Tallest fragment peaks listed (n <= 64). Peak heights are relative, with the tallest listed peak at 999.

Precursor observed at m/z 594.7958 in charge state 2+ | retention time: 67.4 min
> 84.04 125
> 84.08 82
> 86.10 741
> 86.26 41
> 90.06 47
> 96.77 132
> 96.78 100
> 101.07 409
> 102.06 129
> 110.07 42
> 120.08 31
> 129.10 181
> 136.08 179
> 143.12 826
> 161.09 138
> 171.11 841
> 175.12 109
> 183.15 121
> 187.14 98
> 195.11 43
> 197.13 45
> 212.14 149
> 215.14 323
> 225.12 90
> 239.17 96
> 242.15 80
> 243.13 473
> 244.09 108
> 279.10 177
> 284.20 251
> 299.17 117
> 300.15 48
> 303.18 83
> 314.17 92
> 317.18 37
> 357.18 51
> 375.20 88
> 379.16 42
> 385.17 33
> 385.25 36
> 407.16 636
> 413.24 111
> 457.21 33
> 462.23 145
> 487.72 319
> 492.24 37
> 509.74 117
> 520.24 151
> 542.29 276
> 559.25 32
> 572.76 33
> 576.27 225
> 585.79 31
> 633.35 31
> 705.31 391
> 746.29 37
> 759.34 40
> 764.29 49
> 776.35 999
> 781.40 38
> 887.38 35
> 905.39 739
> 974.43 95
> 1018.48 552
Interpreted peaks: 776.35 [y7], 171.11 [b2], 143.12 [a2], 86.10 [imm(L/I)], 905.39 [y8], 1018.48 [y9], 243.13 [int LE], 705.31 [y6], 215.14 [int LE-CO], 284.20 [b3], 576.27 [y5], 462.23 [y4], 102.06 [imm(E)], 84.04 [imm(E-H2O)], 509.74 [y9++], 413.24 [b4], 175.12 [y1], 244.09 [int EN], 314.17 [int LEA], 225.12 [int LE-H2O], 375.20 [y3], 385.25 [a4], 887.38 [y8-H2O], 559.25 [y5-NH3], 585.79 [prec-H2O++]
Matches:
  AVLEAENSAER | 0.99
Calculated mass: 1187.5782 Da
Mass error: -1.0 ppm
Intensity explained: 63%
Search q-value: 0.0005
Order not shown by the fragments: A1-V2, A9-E10

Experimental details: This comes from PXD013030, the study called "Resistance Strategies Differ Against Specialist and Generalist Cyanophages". Conditions of this sample: organism: Synechococcus; treatment: cyanophage infection. Digestion of the proteins employed trypsin. Acquired on Q Exactive with HCD.